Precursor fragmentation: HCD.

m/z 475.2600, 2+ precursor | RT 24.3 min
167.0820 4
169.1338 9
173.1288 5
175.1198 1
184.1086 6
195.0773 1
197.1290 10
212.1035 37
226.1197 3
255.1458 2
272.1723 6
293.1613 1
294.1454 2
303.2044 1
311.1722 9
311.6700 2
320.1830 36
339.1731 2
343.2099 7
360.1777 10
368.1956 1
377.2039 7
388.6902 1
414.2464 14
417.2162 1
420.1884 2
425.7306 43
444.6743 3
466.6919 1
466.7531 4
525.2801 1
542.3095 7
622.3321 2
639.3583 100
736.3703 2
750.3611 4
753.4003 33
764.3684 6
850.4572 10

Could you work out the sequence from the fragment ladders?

The precursor has m/z 475.2600 and charge 2+, which gives a neutral mass of 948.505 Da.

From a start of water plus a proton (19.018), the y ions read from the C-terminal end:
y1 175.1198: +156.1020 = R
y2 272.1723: +97.0525 = P
y3 343.2099: +71.0376 = A
y4 414.2464: +71.0365 = A
y5 542.3095: +128.0631 = Q
y6 639.3583: +97.0488 = P
y7 753.4003: +114.0420 = N
y8 850.4572: +97.0569 = P
Last y ion to whole peptide (MH+): 99.06 = V

The b series is read from the N-terminus and starts from a proton (1.007):
b2 197.1290: +196.1217 = possibly P + V
b3 311.1722: +114.0432 = N

Matched peptide: VPNPQAAPR. Calculated mass: 948.514 Da.

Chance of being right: 0.90
Peak labels: [(175.1198, "y1"), (272.1723, "y2"), (343.2099, "y3"), (414.2464, "y4"), (542.3095, "y5"), (639.3583, "y6"), (320.1830, "y6++"), (753.4003, "y7"), (377.2039, "y7++"), (850.4572, "y8"), (425.7306, "y8++"), (197.1290, "b2"), (311.1722, "b3"), (255.1458, "y2-NH3"), (525.2801, "y5-NH3"), (622.3321, "y6-NH3"), (311.6700, "y6-NH3++"), (736.3703, "y7-NH3"), (417.2162, "y8-NH3++"), (293.1613, "b3-H2O"), (294.1454, "b3-NH3"), (169.1338, "a2"), (466.7531, "prec-NH3++"), (184.1086, "internal PN-CO"), (212.1035, "internal PN"), (226.1197, "internal PQ"), (368.1956, "internal PQAA")]